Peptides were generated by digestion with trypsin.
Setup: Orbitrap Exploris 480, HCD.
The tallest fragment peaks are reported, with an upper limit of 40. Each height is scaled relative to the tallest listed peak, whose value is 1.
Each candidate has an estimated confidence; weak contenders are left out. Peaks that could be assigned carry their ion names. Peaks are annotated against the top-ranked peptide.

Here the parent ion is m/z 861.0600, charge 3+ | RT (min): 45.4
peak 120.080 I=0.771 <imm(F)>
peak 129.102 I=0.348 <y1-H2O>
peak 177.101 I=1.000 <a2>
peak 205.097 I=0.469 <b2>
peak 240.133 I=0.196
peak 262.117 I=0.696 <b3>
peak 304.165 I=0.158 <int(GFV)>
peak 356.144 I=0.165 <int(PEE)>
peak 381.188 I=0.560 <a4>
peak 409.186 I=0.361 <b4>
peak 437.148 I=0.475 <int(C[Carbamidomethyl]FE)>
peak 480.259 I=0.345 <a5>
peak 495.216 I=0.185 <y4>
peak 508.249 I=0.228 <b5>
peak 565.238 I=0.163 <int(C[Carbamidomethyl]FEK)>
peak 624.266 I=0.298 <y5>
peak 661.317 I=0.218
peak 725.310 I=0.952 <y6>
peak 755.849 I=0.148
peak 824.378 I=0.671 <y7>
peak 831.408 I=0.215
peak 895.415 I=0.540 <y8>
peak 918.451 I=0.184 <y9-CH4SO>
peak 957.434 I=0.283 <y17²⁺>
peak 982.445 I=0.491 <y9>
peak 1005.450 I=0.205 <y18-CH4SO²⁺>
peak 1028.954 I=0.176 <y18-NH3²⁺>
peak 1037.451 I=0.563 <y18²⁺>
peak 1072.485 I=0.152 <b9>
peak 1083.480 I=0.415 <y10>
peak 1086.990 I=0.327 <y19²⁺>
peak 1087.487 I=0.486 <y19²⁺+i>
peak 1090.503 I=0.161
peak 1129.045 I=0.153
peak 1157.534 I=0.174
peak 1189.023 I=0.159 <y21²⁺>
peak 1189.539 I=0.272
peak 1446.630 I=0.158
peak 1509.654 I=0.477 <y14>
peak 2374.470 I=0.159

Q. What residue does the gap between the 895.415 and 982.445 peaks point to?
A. The gap amounts to 87.030; the matching residue is serine (S) at residue mass 87.032.

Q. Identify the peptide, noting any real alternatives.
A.
#1 GFGFVC[Carbamidomethyl]FEKPEEATSAVTEM[Oxidation]NSK: confident, 99%

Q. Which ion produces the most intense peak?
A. The annotation at m/z 177.101 is a2, which stands for the first 2 residues (GF), charge 1+, minus CO.

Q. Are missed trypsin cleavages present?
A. Missed sites: 0.

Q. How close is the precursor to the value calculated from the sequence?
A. The expected m/z is 861.0577, making the error +2.7 ppm.

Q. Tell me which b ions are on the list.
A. b2, b3, b4, b5 and b9.